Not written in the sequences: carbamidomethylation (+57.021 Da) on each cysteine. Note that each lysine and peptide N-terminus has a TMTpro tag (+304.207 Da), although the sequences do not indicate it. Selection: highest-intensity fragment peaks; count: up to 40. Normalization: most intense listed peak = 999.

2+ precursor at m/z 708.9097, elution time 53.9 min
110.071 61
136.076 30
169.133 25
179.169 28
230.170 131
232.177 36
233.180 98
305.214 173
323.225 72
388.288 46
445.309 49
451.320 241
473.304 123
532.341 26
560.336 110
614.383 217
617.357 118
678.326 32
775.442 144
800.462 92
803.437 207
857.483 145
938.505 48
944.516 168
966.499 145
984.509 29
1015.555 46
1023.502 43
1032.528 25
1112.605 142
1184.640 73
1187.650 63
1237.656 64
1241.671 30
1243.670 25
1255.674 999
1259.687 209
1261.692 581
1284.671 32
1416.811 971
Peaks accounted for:
- y1, 451.320
- y2, 614.383
- y3, 800.462
- y4, 857.483
- y5, 944.516
- y6, 1015.555
- b2, 473.304
- b3, 560.336
- b4, 617.357
- b5, 803.437
- b6, 966.499
- a2, 445.309
- a3, 532.341
- a5, 775.442
- a6, 938.505
- parent, 1416.811
- Imm-Y, 136.076
- intact tag, 305.214
Peptide: PASGWYK
Confidence in the match: 99%
Theoretical neutral mass: 1415.8058 Da
Mass error: -0.7 ppm
Intensity explained: 52%
Backbone bonds with an ion: 6 of 6
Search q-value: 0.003
Protein match: Protein kinase C alpha type (Prkca, P05696)
Taxon: Rattus norvegicus
Measured neutral mass: 1415.805 Da
Termini: one end was not made by the enzyme
Residues the ladder does not order: none

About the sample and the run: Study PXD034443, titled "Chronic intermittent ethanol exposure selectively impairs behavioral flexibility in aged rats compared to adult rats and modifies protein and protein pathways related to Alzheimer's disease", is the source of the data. Source species: Rattus norvegicus. Conditions of this sample: material: hippocampus; time: young adult (8 weeks old at start); tmt mix: ethanol gavage and water gavage rats; fraction: 16. Enzyme: trypsin. Source instrument: Q Exactive HF.